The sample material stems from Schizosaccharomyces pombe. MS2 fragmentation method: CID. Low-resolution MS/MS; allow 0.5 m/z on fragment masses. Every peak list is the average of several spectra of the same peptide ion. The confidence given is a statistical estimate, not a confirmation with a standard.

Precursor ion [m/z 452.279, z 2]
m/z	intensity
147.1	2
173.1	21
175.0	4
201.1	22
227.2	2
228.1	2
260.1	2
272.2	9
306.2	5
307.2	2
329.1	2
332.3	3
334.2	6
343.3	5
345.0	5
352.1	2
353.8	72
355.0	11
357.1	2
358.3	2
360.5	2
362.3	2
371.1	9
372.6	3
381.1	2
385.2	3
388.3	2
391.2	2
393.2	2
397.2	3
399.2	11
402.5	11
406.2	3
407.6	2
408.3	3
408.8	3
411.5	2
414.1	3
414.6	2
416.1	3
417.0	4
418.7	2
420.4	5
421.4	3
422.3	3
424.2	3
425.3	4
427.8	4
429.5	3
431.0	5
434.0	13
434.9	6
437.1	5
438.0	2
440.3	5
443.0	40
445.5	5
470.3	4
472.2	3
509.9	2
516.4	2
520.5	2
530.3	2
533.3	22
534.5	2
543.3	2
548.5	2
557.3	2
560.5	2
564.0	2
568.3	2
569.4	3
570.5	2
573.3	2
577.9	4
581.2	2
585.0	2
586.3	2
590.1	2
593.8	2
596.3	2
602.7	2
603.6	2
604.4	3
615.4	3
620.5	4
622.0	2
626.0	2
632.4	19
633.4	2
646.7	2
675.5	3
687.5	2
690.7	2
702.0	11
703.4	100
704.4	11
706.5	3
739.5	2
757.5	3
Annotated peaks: 533.3: y5, 632.4: y6 +V, 703.4: y7 +A, 201.1: b2 +SL, 272.2: b3 +A, 371.1: b4 +V, 472.2: b5 +T, 757.5: b8 +TAL, 173.1: a2, 443.0: prec-H2O++, 633.4: y6 M+1, 704.4: y7 M+1
Call: SLAVTTALK - almost certain
Share of listed intensity explained: 43%
Bond coverage: 5 of 8
Protein: Probable ubiquitin fusion degradation protein C12B10.01c (SPAC12B10.01c, Q10435)
Location: 723-731